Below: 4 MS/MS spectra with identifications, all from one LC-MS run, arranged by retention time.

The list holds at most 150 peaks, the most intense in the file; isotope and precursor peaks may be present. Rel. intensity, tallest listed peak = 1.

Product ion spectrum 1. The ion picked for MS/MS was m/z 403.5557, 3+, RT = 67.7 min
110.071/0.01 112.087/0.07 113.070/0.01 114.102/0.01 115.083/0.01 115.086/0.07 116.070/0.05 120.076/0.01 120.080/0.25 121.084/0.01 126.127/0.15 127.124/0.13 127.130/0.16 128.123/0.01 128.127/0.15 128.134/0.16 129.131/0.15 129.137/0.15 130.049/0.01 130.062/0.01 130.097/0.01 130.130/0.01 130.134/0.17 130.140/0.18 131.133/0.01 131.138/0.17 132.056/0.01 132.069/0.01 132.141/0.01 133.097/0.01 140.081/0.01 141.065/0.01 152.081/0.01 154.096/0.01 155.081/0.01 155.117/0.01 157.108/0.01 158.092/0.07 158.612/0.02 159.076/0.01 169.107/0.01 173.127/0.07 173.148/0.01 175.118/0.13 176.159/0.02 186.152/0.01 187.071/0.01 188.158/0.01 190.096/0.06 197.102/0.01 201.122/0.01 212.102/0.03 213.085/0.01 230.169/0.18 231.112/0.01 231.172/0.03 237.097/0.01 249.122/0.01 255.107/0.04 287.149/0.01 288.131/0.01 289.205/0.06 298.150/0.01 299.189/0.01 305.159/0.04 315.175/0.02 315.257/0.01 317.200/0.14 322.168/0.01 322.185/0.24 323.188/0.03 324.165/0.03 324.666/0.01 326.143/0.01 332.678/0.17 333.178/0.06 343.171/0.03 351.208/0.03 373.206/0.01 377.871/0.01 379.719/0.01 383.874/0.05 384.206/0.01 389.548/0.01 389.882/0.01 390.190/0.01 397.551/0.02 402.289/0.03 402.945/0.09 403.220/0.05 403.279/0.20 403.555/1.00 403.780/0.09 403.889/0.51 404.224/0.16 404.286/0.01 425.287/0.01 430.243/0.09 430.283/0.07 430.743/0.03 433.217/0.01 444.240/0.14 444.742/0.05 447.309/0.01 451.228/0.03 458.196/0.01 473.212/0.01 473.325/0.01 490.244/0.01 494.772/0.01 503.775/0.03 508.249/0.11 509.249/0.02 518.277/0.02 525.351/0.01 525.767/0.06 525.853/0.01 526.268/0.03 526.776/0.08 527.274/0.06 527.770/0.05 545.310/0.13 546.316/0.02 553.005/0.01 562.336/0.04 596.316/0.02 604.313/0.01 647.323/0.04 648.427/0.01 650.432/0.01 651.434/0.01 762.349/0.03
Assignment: (+229.16)-SLDRGEFR
Conf.: firm
PTMs: a TMT 6/10/11-plex tag on the N-terminus; Formula: C49[13C]4H86N15[15N]O16; Backbone bonds with an ion: 7 of 7; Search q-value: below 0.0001
Marked peaks: precursor+++ (403.56) | precursor+++ iso1 (403.89) | Imm-F (120.08) | y2 (322.19) | tag reporter (130.14) | intact tag (230.17) | tag reporter (131.14) | tag reporter (130.13) | y5++ (332.68) | tag reporter (127.13) | precursor+++ iso2 (404.22) | tag reporter (128.13) | tag reporter (129.14) | tag reporter (129.13) | tag reporter (128.13) | tag reporter (126.13) | b1 (317.20) | b6++ (444.24) | y1 (175.12) | b3 (545.31) | tag reporter (127.12) | y4 (508.25) | Imm-R-NH3 (112.09) | y1-NH3 (158.09) | b2 (430.28) | y5++ iso1 (333.18) | a1 (289.21) | b6++ iso1 (444.74) | y2-NH3 (305.16) | y5-NH3 (647.32) | y5-NH3++ (324.17) | y6-NH3 (762.35) | b4++ (351.21) | y2 iso1 (323.19) | intact tag iso1 (231.17) | int RGE (343.17) | y3 (451.23) | b3 iso1 (546.32) | y4 iso1 (509.25) | precursor-H2O+++ (397.55) | int GE (187.07) | b5++ (379.72) | y3-H2O (433.22) | Imm-F iso1 (121.08) | int DRGE (458.20) | y6++ (390.19) | y5-NH3++ iso1 (324.67) | int GE-CO (159.08) | tag reporter (130.13) | tag reporter (128.12) | tag reporter (131.13) | y1-H2O (157.11) | tag reporter iso1 (132.14)

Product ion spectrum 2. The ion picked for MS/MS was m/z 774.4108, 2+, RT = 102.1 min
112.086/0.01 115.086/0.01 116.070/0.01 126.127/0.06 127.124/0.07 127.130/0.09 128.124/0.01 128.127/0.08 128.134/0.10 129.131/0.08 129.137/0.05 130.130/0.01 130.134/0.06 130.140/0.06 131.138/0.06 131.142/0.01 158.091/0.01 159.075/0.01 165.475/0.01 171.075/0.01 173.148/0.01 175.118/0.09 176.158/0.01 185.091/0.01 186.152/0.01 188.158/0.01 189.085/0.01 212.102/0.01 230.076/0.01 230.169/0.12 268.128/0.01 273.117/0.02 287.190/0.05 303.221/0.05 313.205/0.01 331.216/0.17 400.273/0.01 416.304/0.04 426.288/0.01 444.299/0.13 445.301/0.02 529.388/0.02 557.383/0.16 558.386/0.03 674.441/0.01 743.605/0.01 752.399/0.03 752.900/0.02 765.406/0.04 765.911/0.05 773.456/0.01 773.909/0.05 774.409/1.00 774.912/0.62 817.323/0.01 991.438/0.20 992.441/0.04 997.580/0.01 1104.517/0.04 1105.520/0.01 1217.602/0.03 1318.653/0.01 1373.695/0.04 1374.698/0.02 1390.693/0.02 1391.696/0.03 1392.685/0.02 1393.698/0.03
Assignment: (+229.16)-TLLPSTSGTGNDR
Conf.: good
PTMs: a TMT 6/10/11-plex tag on the N-terminus; Formula: C61[13C]4H111N18[15N]O24; Backbone bonds with an ion: 4 of 12; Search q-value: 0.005
Marked peaks: precursor++ (774.41) | precursor++ iso1 (774.91) | y10 (991.44) | b1 (331.22) | b3 (557.38) | b2 (444.30) | intact tag (230.17) | tag reporter (128.13) | y1 (175.12) | tag reporter (127.13) | tag reporter (128.13) | tag reporter (129.13) | tag reporter (127.12) | tag reporter (130.13) | tag reporter (126.13) | tag reporter (131.14) | tag reporter (130.14) | a1 (303.22) | tag reporter (129.14) | precursor-H2O++ iso1 (765.91) | y11 (1104.52) | a2 (416.30) | b12 (1373.70) | y10 iso1 (992.44) | precursor-H2O++ (765.41) | b3 iso1 (558.39) | y12 (1217.60) | a3 (529.39) | y2-NH3 (273.12) | b2 iso1 (445.30) | b12 iso1 (1374.70) | y1-NH3 (158.09) | Imm-R-NH3 (112.09) | y11 iso1 (1105.52) | int PS (185.09) | tag reporter (131.14) | b2-H2O (426.29) | int ST-H2O (171.08) | int GT (159.08) | int ND (230.08) | tag reporter (128.12) | int ST (189.09) | tag reporter (130.13)

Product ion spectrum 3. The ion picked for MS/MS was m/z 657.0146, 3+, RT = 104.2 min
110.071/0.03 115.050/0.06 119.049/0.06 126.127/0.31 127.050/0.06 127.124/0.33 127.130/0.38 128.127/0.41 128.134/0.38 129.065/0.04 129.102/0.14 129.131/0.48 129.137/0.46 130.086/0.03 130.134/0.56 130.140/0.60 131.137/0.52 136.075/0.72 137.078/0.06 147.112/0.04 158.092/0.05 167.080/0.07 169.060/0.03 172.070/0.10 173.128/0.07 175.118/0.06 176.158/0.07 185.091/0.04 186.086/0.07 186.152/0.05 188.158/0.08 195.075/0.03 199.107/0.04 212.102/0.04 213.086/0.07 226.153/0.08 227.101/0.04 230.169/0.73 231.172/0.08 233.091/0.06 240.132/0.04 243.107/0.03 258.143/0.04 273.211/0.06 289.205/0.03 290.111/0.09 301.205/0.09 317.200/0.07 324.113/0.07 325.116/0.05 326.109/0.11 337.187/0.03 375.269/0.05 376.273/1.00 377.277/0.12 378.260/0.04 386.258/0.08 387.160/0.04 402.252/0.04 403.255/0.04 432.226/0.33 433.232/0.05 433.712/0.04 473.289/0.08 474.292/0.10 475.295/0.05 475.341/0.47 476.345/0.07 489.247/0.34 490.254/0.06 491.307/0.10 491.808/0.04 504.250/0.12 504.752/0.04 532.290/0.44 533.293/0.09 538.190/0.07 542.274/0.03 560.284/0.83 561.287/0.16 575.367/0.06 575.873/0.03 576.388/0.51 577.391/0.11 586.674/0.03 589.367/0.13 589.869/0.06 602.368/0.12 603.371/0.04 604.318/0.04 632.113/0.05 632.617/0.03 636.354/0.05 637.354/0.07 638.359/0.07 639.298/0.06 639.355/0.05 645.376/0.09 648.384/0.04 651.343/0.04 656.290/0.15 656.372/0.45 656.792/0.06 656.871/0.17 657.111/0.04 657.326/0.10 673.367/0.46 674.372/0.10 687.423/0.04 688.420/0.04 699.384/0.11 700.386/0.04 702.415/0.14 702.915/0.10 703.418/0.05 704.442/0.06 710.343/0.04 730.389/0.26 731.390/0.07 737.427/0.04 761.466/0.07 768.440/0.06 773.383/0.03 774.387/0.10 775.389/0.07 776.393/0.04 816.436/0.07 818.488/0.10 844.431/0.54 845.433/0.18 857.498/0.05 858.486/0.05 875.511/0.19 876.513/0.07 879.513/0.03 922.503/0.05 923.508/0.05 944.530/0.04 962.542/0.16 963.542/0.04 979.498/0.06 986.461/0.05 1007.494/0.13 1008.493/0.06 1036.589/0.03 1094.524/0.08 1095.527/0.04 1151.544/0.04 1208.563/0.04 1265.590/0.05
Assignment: (+229.16)-SDGAIGNYSGGGQTVK(+229.16)
Conf.: firm
PTMs: a TMT 6/10/11-plex tag on the N-terminus and a TMT 6/10/11-plex tag on K16; Formula: C78[13C]8H139N21[15N]2O29; Backbone bonds with an ion: 15 of 15; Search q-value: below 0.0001; From protein: Methylated-DNA--protein-cysteine methyltransferase (Mgmt, P24528)
Marked peaks: y1 (376.27) | b4 (560.28) | intact tag (230.17) | Imm-Y (136.08) | tag reporter (130.14) | tag reporter (130.13) | b7 (844.43) | tag reporter (131.14) | y3 (576.39) | tag reporter (129.13) | y2 (475.34) | tag reporter (129.14) | b5 (673.37) | a4 (532.29) | tag reporter (128.13) | tag reporter (127.13) | tag reporter (128.13) | b3 (489.25) | b2 (432.23) | tag reporter (127.12) | tag reporter (126.13) | b6 (730.39) | y7 (875.51) | b7 iso1 (845.43) | b4 iso1 (561.29) | y8 (962.54) | b8 (1007.49) | y1 iso1 (377.28) | y3 iso1 (577.39) | b5 iso1 (674.37) | y6 (818.49) | int GN (172.07) | a5 (645.38) | a4 iso1 (533.29) | b9 (1094.52) | intact tag iso1 (231.17) | b6 iso1 (731.39) | y2 iso1 (476.35) | y7 iso1 (876.51) | a7 (816.44) | int GQ (186.09) | b1 (317.20) | y5 (761.47) | y4 (704.44) | int GG (115.05) | b3 iso1 (490.25) | Imm-Y iso1 (137.08) | b8 iso1 (1008.49) | a8 (979.50) | y7-H2O (857.50) | int GQ-CO (158.09) | b2 iso1 (433.23) | b12 (1265.59) | y7-NH3 (858.49) | y8 iso1 (963.54) | b10 (1151.54) | b9 iso1 (1095.53) | y4-NH3 (687.42) | b11 (1208.56) | int GA (129.07) | precursor-NH3+++ (651.34) | y8-H2O (944.53) | y4-NH3 iso1 (688.42) | int GGQ (243.11) | a1 (289.21) | b4-H2O (542.27)

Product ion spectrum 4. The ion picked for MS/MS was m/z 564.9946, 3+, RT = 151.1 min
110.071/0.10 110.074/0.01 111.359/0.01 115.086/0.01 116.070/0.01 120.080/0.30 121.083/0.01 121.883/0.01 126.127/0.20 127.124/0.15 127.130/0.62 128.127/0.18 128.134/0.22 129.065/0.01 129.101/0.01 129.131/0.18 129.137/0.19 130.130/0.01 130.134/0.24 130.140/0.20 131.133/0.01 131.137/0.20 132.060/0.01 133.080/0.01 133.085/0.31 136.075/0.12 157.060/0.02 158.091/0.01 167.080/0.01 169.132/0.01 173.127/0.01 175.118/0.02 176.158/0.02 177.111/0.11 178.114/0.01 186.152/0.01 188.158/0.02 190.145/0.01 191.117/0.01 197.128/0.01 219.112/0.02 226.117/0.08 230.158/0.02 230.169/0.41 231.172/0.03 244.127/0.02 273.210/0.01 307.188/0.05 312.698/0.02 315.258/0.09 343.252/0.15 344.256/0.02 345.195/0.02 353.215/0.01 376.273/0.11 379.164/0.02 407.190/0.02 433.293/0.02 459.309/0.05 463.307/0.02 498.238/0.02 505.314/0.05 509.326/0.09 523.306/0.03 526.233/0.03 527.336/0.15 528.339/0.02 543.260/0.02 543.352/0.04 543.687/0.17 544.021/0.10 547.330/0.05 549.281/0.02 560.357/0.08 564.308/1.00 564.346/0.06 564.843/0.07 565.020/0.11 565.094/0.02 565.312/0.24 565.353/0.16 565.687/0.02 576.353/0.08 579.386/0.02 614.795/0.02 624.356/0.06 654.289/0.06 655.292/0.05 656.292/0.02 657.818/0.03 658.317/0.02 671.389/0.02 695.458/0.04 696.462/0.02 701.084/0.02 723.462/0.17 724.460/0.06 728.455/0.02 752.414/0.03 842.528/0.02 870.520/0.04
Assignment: (+229.16)-LPSPVFAQTM(+15.99)K(+229.16)
Conf.: firm
PTMs: a TMT 6/10/11-plex tag on the N-terminus, oxidation on M10 and a TMT 6/10/11-plex tag on K11; Formula: C72[13C]8H131N15[15N]2O20S; Backbone bonds with an ion: 8 of 10; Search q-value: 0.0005; From protein: M-phase phosphoprotein 8 (Mphosph8, G3V8T1)
Marked peaks: tag reporter (127.13) | intact tag (230.17) | Imm-F (120.08) | tag reporter (130.13) | tag reporter (128.13) | tag reporter (131.14) | tag reporter (130.14) | tag reporter (126.13) | tag reporter (129.14) | tag reporter (128.13) | tag reporter (129.13) | b5 (723.46) | tag reporter (127.12) | b1 (343.25) | b3 (527.34) | y1 (376.27) | b3-H2O (509.33) | a1 (315.26) | y3-CH4SO (560.36) | b5 iso1 (724.46) | y3 (624.36) | y2-CH4SO (459.31) | a5 (695.46) | b6 (870.52) | y4 (752.41) | y2 (523.31) | intact tag iso1 (231.17) | a6 (842.53) | b1 iso1 (344.26) | a5 iso1 (696.46) | b3 iso1 (528.34) | Imm-F iso1 (121.08) | tag reporter (131.13) | tag reporter (130.13)

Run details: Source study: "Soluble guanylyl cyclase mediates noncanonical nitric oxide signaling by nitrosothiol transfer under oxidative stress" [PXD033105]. The study covers Mus musculus and Rattus norvegicus. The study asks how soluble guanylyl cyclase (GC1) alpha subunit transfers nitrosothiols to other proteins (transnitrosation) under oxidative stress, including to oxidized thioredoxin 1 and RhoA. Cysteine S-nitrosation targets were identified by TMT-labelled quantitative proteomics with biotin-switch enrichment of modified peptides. The proteins were cleaved with trypsin. Mass spectrometer: Q Exactive HF.